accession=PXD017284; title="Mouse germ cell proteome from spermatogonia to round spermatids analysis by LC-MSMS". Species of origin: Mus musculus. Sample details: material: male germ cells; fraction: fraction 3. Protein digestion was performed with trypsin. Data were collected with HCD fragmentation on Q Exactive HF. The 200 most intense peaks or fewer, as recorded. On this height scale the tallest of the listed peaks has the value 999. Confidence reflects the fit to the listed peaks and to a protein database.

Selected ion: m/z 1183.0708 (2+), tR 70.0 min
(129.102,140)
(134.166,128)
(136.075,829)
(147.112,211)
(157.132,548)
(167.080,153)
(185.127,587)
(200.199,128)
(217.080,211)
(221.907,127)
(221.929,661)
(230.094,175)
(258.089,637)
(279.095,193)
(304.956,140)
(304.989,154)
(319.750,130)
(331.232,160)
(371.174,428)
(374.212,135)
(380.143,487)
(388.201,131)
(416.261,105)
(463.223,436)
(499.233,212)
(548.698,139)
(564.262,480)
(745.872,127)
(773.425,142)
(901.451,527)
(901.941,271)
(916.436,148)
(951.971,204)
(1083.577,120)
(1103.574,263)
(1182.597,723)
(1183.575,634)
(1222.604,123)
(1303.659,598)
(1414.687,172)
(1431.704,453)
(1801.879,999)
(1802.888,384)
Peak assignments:
ion	m/z
y(1) +K	147.112
y(3) +AL	331.232
y(6) +WQQ	773.425
y(9) +SDK	1103.574
y(11) +AE	1303.659
y(12) +Q	1431.704
y(15) +PC(+57.02)I	1801.879
y(15) 2+	901.451
y(16) 2+ +T	951.971
b(2) +AI	185.127
b(5) +YDT	564.262
y(1)-H2O	129.102
y(12)-NH3	1414.687
a(2)	157.132
int DT	217.080
int PC(+57.02)-CO	230.094
int PC(+57.02)	258.089
int YD	279.095
int PC(+57.02)I	371.174
int YDT	380.143
int PC(+57.02)IQ	499.233
imm. Y	136.075
y(15) iso1	1802.888
Peptide call: AIYDTPC(+57.02)IQAESDKWQQALK (fairly high, 90%)
Share of listed intensity explained: 66% | Cleavages seen: 9 of 19 | Organism: Mus musculus | Measured neutral mass: 2364.127 Da | Stretches of unproven order: A1-I2, Y3-D4, P6-I8, A10-E11, S12-K14, W15-Q17, A18-L19